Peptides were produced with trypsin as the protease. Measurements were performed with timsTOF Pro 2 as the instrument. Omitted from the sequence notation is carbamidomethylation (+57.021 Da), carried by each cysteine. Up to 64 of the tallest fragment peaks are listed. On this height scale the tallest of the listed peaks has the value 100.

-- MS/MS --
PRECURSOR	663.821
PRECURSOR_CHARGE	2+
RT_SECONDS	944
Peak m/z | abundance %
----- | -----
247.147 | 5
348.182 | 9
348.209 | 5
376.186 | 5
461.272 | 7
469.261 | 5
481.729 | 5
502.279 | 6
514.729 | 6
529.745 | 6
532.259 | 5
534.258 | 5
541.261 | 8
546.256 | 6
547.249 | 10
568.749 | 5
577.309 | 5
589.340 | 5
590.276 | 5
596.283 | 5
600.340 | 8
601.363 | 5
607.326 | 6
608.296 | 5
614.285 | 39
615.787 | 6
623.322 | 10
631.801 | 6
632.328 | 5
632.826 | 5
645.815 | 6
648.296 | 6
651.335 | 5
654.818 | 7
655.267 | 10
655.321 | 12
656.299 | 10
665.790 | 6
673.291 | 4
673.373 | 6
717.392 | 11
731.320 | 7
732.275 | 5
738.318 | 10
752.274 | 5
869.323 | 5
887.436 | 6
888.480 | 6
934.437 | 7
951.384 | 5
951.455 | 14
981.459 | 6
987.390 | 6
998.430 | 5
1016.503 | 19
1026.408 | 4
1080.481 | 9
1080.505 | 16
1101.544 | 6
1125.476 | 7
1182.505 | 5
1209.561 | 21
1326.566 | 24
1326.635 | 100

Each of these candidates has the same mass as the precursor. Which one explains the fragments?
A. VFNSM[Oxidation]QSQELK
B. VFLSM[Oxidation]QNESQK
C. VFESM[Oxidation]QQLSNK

Answer: C
Matching the b and y ions to the spectrum gives 3 for A, 3 for B and 10 for C.

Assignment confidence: 99%
Marked peaks:
247.147 b2
348.182 y3
376.186 b3
461.272 y4
546.256 b5-CH4SO
589.340 y5
614.285 y10 2+
654.818 precursor-H2O 2+
655.321 precursor-NH3 2+
717.392 y6
738.318 b6
934.437 y8-NH3
951.455 y8
1016.503 y9-CH4SO
1080.505 y9
1209.561 y10-H2O
1326.635 precursor